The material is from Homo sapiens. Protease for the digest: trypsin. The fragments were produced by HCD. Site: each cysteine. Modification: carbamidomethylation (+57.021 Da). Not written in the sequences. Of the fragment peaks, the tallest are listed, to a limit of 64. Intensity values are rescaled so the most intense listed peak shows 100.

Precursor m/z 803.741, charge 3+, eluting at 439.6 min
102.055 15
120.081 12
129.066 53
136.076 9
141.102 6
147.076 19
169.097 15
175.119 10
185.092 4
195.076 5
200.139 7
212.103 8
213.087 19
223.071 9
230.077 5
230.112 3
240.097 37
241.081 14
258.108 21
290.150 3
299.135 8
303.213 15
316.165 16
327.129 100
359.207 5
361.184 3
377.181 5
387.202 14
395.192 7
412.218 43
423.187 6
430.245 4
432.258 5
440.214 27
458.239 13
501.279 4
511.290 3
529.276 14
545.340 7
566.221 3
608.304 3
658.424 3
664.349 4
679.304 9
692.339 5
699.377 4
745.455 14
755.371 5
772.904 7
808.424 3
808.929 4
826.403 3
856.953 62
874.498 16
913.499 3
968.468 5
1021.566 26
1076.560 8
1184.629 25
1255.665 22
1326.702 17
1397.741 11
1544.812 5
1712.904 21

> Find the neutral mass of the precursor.
2408.201 Da, found by subtracting 1.00728 from the m/z and multiplying the difference by 3.

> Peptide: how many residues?
Its length is 21 residues.

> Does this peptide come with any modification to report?
No reportable modification.

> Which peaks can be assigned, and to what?
y1 at 175.119; y2 at 303.213; y3 at 432.258; y4 at 545.340; y5 at 658.424; y6 at 745.455; y7 at 874.498; y8 at 1021.566; y8++ at 511.290; y9 at 1184.629; y10 at 1255.665; y11 at 1326.702; y12 at 1397.741; y12++ at 699.377; y13 at 1544.812; y13++ at 772.904; y14++ at 808.424; y15 at 1712.904; y15++ at 856.953; y16++ at 913.499; y19++ at 1076.560; b2 at 258.108; b2-H2O at 240.097; b2-NH3 at 241.081; b5-H2O at 566.221; b6-H2O at 679.304; a1 at 102.055; a2 at 230.112; int. PA-CO at 141.102; int. PA at 169.097; int. PD-CO at 185.092; int. PD at 213.087; int. DN at 230.077; int. AFA at 290.150; int. PAF at 316.165; int. PDN at 327.129; int. AFAA at 361.184; int. AAAY at 377.181; int. PAFA at 387.202; int. PDNI at 440.214; int. PAFAA at 458.239; int. PAFAAA at 529.276; int. PDNIPA at 608.304; immonium F at 120.081; immonium Y at 136.076; y14++ isotope at 808.929

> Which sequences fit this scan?
EQPDNIPAFAAAYFESLLEKR
Chance of being right: 99%

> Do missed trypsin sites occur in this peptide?
The count is 1, after K20.

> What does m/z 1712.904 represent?
The signal at m/z 1712.904 corresponds to y15, namely the last 15 residues (PAFAAAYFESLLEKR), charge 1+.